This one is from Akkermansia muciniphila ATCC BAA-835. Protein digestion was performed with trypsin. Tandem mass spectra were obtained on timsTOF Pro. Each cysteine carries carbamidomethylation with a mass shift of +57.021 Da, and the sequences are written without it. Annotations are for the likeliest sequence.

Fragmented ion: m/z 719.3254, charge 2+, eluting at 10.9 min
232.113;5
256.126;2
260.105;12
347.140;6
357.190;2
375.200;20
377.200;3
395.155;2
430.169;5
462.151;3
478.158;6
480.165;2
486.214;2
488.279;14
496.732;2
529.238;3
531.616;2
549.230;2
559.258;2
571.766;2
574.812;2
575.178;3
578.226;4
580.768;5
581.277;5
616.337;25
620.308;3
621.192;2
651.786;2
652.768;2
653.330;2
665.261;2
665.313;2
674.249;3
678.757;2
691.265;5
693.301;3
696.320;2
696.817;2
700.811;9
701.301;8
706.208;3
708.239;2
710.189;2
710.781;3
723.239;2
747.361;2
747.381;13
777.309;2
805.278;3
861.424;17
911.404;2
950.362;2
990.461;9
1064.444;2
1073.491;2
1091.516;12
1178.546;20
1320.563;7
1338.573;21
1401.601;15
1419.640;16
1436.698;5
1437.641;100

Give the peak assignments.
mz,ion
232.113,a2
260.105,b2
347.140,b3
357.190,y3-H2O
375.200,y3
430.169,b4-H2O
478.158,int CSTE
488.279,y4
580.768,y10-H2O++
616.337,y5
674.249,b6-NH3
691.265,b6
747.381,y6
805.278,b7-NH3
861.424,y7
950.362,b8
990.461,y8
1073.491,y9-H2O
1091.516,y9
1178.546,y10
1320.563,y11-H2O
1338.573,y11
1437.641,precursor

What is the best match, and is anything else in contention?
VCSTENMQIAER
Chance of being right: 99%

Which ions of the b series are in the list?
b2, b3, b6 and b8.

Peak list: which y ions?
y3, y4, y5, y6, y7, y8, y9, y10 and y11.